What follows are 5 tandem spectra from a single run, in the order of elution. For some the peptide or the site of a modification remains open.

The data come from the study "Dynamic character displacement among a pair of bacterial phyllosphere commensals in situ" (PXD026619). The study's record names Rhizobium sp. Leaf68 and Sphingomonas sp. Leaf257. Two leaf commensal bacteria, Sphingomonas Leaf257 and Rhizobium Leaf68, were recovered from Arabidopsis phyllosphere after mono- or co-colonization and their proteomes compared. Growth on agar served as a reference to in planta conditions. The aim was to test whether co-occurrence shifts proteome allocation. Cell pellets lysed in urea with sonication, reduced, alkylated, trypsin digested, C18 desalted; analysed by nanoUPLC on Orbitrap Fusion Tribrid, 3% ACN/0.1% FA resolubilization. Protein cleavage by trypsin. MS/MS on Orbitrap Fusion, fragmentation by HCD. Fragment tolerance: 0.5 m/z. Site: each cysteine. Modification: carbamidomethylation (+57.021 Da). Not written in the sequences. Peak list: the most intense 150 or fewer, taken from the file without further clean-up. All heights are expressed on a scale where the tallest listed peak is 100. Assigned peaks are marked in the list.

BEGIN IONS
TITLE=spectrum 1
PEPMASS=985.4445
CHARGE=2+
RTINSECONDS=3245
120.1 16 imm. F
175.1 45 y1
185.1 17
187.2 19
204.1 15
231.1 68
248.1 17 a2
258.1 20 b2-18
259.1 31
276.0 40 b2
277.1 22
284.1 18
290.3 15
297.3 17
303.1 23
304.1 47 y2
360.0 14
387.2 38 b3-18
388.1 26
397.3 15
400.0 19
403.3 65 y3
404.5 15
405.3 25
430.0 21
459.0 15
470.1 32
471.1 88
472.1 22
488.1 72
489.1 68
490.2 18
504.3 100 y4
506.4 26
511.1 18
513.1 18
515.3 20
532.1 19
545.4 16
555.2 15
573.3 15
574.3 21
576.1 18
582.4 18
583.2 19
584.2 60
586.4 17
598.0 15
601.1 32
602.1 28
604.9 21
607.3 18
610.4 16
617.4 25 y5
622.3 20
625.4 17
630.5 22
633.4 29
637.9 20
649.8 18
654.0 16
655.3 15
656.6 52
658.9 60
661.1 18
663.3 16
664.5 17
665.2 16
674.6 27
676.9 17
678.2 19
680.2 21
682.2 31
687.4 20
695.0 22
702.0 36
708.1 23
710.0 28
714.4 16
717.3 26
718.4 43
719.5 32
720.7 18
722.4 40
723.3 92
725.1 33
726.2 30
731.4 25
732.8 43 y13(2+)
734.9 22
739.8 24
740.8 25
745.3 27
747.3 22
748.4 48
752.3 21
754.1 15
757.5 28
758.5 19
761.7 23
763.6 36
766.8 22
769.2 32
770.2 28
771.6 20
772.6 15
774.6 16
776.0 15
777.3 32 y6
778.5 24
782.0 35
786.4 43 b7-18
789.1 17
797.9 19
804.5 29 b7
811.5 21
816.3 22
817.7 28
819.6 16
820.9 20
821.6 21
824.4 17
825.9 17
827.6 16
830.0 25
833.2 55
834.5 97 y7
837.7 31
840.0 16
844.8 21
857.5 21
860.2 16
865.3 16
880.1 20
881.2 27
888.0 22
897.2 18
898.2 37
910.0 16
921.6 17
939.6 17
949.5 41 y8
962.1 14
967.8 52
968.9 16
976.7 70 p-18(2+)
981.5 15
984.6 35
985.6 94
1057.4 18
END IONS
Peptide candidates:
1. QFETIGQGCN[+0.9840]GCITVER: 0.98
Molecular formula: C80H128N24O30S2
Intensity explained: 18%
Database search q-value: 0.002
Protein: M20/M25/M40 family metallo-hydrolase (N4G62_11040, A0ABU5LRM2)

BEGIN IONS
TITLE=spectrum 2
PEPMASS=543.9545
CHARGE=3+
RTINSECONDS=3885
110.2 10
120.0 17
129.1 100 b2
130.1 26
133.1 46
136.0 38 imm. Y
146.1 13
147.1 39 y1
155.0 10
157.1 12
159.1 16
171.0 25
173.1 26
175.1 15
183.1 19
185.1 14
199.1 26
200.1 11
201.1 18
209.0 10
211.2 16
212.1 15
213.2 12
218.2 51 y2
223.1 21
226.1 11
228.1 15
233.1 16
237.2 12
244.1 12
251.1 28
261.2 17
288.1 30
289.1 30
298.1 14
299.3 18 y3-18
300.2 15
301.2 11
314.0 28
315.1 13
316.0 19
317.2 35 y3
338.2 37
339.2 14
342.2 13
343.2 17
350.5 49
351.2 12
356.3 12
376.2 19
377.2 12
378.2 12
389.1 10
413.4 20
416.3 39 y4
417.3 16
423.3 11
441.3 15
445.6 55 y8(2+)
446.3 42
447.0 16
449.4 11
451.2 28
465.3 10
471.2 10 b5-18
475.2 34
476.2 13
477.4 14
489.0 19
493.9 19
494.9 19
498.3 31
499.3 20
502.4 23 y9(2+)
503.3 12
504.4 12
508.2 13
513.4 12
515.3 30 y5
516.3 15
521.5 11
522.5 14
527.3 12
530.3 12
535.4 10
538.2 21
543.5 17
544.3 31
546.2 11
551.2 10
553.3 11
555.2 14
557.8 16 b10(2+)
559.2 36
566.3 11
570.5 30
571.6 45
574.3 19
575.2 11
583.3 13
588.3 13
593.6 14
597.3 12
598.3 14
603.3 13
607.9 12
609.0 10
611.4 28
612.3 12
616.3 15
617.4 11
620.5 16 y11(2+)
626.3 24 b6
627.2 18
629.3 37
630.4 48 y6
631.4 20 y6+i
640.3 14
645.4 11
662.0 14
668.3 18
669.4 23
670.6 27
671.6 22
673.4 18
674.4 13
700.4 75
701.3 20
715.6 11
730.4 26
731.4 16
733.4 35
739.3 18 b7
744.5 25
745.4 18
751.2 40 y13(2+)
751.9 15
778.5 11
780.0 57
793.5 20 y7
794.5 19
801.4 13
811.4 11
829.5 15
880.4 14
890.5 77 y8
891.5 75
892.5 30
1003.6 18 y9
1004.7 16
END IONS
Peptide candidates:
1. AGCTVHLPYDVVVAK at M+1: 0.99
Molecular formula: C73H117N19O21S
Intensity explained: 23%
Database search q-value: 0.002
Protein: Phosphoglycerate kinase (pgk, A0ABU5LNN6)

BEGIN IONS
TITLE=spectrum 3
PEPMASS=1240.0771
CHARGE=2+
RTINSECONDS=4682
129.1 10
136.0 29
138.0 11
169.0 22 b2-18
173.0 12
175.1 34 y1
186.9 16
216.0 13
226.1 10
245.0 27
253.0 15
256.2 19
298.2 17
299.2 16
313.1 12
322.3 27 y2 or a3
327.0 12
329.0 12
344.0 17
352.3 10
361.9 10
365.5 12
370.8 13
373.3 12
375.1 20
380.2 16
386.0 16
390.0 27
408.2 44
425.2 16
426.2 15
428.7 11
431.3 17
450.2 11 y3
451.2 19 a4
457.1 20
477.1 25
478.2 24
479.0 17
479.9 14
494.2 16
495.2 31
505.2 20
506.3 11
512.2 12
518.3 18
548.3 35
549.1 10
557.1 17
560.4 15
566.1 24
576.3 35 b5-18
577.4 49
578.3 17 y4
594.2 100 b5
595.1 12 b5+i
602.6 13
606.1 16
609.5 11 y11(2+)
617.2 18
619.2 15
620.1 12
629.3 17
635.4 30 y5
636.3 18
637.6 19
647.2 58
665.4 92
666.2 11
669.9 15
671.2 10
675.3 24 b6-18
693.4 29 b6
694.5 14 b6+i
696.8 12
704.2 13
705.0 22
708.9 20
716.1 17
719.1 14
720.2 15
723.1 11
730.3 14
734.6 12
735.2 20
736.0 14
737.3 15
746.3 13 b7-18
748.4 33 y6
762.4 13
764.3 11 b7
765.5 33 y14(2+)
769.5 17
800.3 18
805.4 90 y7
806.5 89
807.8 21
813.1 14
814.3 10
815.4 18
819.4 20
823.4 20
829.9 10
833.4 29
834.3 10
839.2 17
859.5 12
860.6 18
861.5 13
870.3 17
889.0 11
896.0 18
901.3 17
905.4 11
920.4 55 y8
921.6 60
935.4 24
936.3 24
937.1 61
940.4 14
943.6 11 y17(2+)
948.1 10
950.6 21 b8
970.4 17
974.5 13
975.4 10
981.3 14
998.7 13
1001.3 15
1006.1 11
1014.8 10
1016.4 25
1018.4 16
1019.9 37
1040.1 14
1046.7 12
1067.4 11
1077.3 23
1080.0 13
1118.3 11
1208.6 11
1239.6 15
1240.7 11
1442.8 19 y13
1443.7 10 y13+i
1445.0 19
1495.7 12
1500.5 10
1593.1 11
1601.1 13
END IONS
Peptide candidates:
1. VSYEDVAWSPQPAEN[+0.9840]GIGQQFR: 0.95
Molecular formula: C110H159N29O37
Intensity explained: 22%
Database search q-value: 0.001
Protein: TonB-dependent receptor (N4G62_12820, A0ABU5LSJ4)

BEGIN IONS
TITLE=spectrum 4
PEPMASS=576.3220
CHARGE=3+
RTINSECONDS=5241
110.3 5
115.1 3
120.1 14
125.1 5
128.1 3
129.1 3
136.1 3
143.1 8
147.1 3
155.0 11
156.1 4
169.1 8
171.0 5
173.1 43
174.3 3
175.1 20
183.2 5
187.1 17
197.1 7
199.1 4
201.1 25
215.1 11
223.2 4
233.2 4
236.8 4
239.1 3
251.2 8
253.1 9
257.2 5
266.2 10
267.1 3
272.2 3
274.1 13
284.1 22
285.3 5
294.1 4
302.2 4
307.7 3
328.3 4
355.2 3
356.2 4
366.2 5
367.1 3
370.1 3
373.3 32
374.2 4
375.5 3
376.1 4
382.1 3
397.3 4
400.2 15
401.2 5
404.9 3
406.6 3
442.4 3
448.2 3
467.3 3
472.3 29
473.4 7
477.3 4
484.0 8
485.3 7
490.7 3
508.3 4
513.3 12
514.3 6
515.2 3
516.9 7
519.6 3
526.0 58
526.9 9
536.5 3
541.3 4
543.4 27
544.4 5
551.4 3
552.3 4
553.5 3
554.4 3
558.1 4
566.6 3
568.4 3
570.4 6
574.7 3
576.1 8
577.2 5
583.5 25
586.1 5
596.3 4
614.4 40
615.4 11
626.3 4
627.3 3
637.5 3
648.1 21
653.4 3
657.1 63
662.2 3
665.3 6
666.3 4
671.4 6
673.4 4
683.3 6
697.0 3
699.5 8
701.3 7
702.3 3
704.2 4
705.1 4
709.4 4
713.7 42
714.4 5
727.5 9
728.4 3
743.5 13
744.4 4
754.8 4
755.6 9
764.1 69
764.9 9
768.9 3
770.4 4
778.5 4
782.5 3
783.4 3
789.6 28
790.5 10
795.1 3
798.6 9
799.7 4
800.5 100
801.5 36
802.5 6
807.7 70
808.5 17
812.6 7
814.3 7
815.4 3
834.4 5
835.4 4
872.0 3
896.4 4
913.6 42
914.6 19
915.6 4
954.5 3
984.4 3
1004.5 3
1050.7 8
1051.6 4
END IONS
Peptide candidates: no reliable match

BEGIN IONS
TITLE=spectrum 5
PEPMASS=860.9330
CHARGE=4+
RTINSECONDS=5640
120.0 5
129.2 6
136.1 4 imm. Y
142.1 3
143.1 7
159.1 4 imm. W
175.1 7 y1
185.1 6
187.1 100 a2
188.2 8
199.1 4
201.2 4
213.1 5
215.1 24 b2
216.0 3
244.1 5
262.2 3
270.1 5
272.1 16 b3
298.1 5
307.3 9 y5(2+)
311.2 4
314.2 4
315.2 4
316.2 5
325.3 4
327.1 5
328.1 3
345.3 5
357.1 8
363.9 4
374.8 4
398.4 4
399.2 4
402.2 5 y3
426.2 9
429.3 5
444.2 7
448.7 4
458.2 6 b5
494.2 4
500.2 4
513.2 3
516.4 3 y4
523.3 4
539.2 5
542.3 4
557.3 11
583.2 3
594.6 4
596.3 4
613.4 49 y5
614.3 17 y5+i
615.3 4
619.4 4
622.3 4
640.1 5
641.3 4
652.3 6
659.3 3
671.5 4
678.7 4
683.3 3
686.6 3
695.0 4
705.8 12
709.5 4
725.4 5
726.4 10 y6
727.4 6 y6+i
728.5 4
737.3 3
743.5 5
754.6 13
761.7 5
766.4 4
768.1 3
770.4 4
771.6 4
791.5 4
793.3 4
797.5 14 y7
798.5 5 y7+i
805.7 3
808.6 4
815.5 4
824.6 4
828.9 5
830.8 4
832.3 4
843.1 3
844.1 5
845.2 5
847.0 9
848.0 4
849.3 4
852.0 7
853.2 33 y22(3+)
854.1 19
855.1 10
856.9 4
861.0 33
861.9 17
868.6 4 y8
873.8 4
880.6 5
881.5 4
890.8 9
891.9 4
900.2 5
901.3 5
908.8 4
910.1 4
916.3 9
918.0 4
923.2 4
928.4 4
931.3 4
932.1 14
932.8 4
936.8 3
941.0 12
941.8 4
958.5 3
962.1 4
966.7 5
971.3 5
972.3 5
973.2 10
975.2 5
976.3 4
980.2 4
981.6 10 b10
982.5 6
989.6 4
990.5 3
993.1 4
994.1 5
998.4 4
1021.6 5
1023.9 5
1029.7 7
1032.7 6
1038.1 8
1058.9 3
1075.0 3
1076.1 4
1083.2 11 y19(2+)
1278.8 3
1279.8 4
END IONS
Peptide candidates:
1. TLGADTVILPYMTDEHRTEAGWNAALPNINR at M+1: 0.60
2. TLGADTIVLPYMTDEHRTEAGWNAALPNINR at M+1: 0.25
3. none of these: 0.15
More than one sequence is compatible with the scan.